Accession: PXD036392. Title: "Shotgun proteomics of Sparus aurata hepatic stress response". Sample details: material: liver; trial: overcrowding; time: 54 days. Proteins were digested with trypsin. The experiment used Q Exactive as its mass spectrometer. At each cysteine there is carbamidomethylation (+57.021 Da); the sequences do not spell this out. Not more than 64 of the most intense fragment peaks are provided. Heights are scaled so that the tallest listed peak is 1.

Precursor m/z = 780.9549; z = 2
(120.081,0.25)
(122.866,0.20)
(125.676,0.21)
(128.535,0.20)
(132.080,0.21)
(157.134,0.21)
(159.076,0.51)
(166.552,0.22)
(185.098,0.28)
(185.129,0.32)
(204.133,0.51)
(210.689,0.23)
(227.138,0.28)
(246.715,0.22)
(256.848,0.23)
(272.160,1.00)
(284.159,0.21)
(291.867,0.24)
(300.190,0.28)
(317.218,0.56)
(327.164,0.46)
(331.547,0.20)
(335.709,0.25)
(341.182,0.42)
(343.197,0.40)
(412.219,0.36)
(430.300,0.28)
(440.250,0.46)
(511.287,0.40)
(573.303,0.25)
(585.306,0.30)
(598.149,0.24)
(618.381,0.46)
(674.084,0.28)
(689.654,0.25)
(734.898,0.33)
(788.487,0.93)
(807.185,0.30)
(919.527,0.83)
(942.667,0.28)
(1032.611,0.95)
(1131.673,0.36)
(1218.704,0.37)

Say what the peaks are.
204.133 [y2], 317.218 [y3], 430.300 [y4], 618.381 [y6], 788.487 [y8], 919.527 [y9], 1032.611 [y10], 1131.673 [y11], 1218.704 [y12], 159.076 [b2], 272.160 [b3], 343.197 [b4], 300.190 [y3-NH3], 412.219 [b5-H2O], 511.287 [b6-H2O], 157.134 [internal AL-CO], 185.129 [internal AL]

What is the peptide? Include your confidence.
SALASVIMGLSTILGK (high)

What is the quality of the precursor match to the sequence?
Error -0.3 ppm vs. calculated m/z 780.9551.

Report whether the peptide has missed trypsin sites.
No.